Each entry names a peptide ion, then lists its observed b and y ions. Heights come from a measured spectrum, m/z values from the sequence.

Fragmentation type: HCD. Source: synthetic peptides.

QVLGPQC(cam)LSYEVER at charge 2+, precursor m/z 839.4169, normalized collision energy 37
(175.12 620) y1,
(228.13 830) b2,
(304.16 180) y2,
(341.22 200) b3,
(398.24 40) b4,
(403.23 390) y3,
(495.29 10) b5,
(532.27 230) y4,
(640.80 140) y10(2+),
(669.31 30) y11(2+),
(695.34 300) y5,
(782.37 930) y6,
(783.38 220) b7,
(895.45 580) y7,
(896.47 160) b8,
(1055.48 940) y8,
(1183.54 240) y9,
(1280.59 560) y10,
(1337.62 1000) y11,
(1450.70 570) y12,
(1549.77 30) y13

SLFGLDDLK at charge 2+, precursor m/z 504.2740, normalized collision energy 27
(147.11 20) y1,
(201.12 390) b2,
(260.20 90) y2,
(348.19 30) b3,
(375.22 30) y3,
(404.22 250) y7(2+),
(405.21 10) b4,
(460.76 10) y8(2+),
(490.25 50) y4,
(603.33 70) y5,
(633.32 10) b6,
(660.36 440) y6,
(807.42 1000) y7

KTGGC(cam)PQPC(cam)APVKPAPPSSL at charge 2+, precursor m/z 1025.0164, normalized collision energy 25
(403.22 20) y4,
(500.27 1000) y5,
(504.22 190) b5,
(571.31 30) y6,
(668.36 330) y7,
(729.33 300) b7,
(739.87 20) b14(2+),
(773.41 70) y15(2+),
(775.38 70) b15(2+),
(796.46 140) y8,
(823.91 70) b16(2+),
(826.39 20) b8,
(853.42 20) y16(2+),
(872.44 20) b17(2+),
(910.45 70) y18(2+),
(915.95 80) b18(2+),
(959.47 130) b19(2+),
(960.97 150) y19(2+),
(992.58 170) y10,
(1057.46 160) b10,
(1063.61 60) y11,
(1253.58 90) b12,
(1320.70 200) y13,
(1381.67 140) b13,
(1545.81 50) y15,
(1549.76 110) b15

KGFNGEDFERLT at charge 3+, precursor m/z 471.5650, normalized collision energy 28
(120.07 180) y1,
(186.12 50) b2,
(224.12 20) b4(2+),
(233.15 30) y2,
(252.63 20) b5(2+),
(317.15 20) b6(2+),
(333.19 330) b3,
(389.25 350) y3,
(390.70 30) y6(2+),
(447.24 110) b4,
(504.26 350) b5,
(518.29 1000) y4,
(590.77 210) b10(2+),
(633.30 280) b6,
(647.31 80) b11(2+),
(665.36 570) y5,
(748.33 530) b7,
(780.39 620) y6,
(895.39 40) b8,
(909.43 10) y7

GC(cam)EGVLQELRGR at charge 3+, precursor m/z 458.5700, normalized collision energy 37
(175.12 200) y1,
(218.06 210) b2,
(232.14 120) y2,
(251.17 130) y4(2+),
(315.69 30) y5(2+),
(347.10 40) b3,
(379.72 120) y6(2+),
(388.24 10) y3,
(436.26 530) y7(2+),
(485.79 150) y8(2+),
(501.33 50) y4,
(514.30 1000) y9(2+),
(578.83 800) y10(2+),
(630.37 50) y5,
(758.43 50) y6,
(871.51 160) y7

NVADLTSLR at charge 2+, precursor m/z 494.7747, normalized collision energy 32
(175.12 80) y1,
(214.12 240) b2,
(285.16 50) b3,
(288.20 20) y2,
(375.24 50) y3,
(400.18 20) b4,
(476.28 150) y4,
(589.37 330) y5,
(704.39 300) y6,
(775.43 1000) y7,
(874.50 20) y8

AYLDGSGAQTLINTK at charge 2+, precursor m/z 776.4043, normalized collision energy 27
(147.11 60) y1,
(235.11 1000) b2,
(248.16 140) y2,
(348.19 180) b3,
(362.20 540) y3,
(463.22 130) b4,
(475.29 320) y4,
(520.24 30) b5,
(545.30 50) y11(2+),
(588.37 170) y5,
(602.81 30) y12(2+),
(607.27 50) b6,
(659.35 310) y13(2+),
(664.29 30) b7,
(689.42 280) y6,
(735.33 60) b8,
(740.89 40) y14(2+),
(817.48 250) y7,
(863.39 30) b9,
(888.51 170) y8,
(945.54 590) y9,
(964.44 30) b10,
(1032.57 250) y10,
(1077.52 40) b11,
(1089.59 600) y11,
(1190.61 30) b12,
(1204.62 940) y12,
(1317.70 300) y13

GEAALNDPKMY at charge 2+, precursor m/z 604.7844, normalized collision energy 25
(182.08 390) y1,
(187.07 590) b2,
(258.11 680) b3,
(313.12 200) y2,
(329.15 500) b4,
(440.72 90) y7(2+),
(441.22 100) y3,
(442.23 240) b5,
(476.23 80) y8(2+),
(511.75 160) y9(2+),
(514.25 30) b10(2+),
(538.27 1000) y4,
(556.27 40) b6,
(653.30 280) y5,
(671.30 160) b7,
(767.34 930) y6,
(768.35 220) b8,
(880.42 810) y7,
(896.45 150) b9,
(951.46 530) y8,
(1022.50 440) y9,
(1027.49 250) b10

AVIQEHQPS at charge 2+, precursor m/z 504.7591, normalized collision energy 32
(106.05 130) y1,
(171.11 380) b2,
(203.10 1000) y2,
(284.20 60) b3,
(331.16 40) y3,
(419.71 80) y7(2+),
(468.22 90) y4,
(597.26 130) y5,
(725.32 220) y6,
(838.41 240) y7

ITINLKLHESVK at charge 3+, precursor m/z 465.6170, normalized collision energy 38
(147.11 750) y1,
(215.14 940) b2,
(246.18 190) y2,
(300.16 40) y5(2+),
(333.21 440) y3,
(420.75 230) y7(2+),
(442.27 110) b4,
(462.26 470) y4,
(477.29 210) y8(2+),
(534.31 490) y9(2+),
(590.86 170) y10(2+),
(599.31 930) y5,
(641.38 200) y11(2+),
(683.45 90) b6,
(712.40 1000) y6,
(840.49 910) y7,
(953.58 320) y8,
(1067.62 520) y9

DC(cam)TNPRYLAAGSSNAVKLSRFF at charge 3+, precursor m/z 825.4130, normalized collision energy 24
(166.09 131) y1,
(276.06 164) b2,
(313.15 98) y2,
(377.11 49) b3,
(399.24 180) y6(2+),
(448.77 148) y7(2+),
(469.26 82) y3,
(484.29 148) y8(2+),
(491.16 66) b4,
(541.31 148) y9(2+),
(556.29 361) y4,
(581.77 115) b10(2+),
(584.83 180) y10(2+),
(610.28 197) b11(2+),
(628.34 148) y11(2+),
(653.80 115) b12(2+),
(656.85 148) y12(2+),
(669.37 623) y5,
(692.37 98) y13(2+),
(727.89 66) y14(2+),
(754.33 180) b14(2+),
(789.85 1000) b15(2+),
(797.47 803) y6,
(839.39 230) b16(2+),
(896.54 443) y7,
(907.37 66) b7,
(959.98 279) b18(2+),
(967.57 180) y8,
(992.54 131) y18(2+),
(1003.49 82) b19(2+),
(1081.62 82) y9,
(1162.53 131) b10

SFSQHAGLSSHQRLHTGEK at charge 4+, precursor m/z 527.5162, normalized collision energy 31
(147.11 90) y1,
(235.11 170) b2,
(333.18 20) y3,
(434.22 60) y4,
(484.77 20) y8(2+),
(507.60 50) y14(3+),
(553.30 710) y9(2+),
(596.81 30) y10(2+),
(624.99 1000) y17(3+),
(640.33 200) y11(2+),
(674.01 270) y18(3+),
(696.87 30) y12(2+),
(725.38 420) y13(2+),
(760.90 530) y14(2+),
(829.43 400) y15(2+)

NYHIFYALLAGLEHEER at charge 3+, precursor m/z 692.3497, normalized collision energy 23
(415.17 667) b3,
(774.40 1000) y13(2+),
(830.94 667) y14(2+),
(869.41 667) y7,
(899.47 667) y15(2+),
(940.45 333) y8,
(1022.51 333) b8